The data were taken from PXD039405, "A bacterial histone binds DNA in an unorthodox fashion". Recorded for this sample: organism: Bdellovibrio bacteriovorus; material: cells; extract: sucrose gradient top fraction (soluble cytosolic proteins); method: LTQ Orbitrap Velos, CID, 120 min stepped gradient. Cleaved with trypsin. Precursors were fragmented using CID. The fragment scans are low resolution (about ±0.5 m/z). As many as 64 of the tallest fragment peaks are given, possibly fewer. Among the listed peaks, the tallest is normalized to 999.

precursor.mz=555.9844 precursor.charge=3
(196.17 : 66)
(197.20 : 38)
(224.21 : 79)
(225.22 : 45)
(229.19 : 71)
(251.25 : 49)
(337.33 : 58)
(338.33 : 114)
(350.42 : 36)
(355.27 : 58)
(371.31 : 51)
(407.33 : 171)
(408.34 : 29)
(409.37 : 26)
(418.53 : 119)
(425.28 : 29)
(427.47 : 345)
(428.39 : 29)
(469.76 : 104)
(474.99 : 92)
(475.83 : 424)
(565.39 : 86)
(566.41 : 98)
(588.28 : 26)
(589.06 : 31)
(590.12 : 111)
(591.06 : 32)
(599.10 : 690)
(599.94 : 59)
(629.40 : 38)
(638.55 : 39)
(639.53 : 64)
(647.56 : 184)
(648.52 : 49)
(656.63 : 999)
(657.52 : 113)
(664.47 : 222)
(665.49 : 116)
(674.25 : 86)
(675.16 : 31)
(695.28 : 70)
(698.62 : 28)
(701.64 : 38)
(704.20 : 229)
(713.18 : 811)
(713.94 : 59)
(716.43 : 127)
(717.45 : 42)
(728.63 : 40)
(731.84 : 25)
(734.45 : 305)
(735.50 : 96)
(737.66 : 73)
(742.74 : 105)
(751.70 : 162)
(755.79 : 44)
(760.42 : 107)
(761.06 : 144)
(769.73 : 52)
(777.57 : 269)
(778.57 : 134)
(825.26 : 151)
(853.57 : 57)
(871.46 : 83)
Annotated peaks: y3 +SHK at 371.31 | y6 +SLY at 734.45 | y7 +H at 871.46 | y10²⁺ +IVI at 599.10 | y11²⁺ +D at 656.63 | y12²⁺ +L at 713.18 | y12³⁺ at 475.83 | b3 +QLL at 355.27 | y5-H2O at 629.40 | y6-H2O at 716.43 | b2-H2O at 224.21 | b5-H2O at 565.39 | b5-NH3 at 566.41 | b6-H2O at 664.47 | b7-H2O at 777.57 | b13-H2O²⁺ at 751.70 | y5 or y11-H2O²⁺ at 647.56 | b13²⁺ or y13-H2O²⁺ at 760.42 | b6-H2O iso1 at 665.49 | y6 iso1 at 735.50 | b7-H2O iso1 at 778.57
Putative peptide: QLLDIVIHSLYSHK
Reliability: 99%
Competing matches: n/a
Chemical formula: C77H124N20O21; Explained intensity: 61%; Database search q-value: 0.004; Precursor neutral mass: 1664.931 Da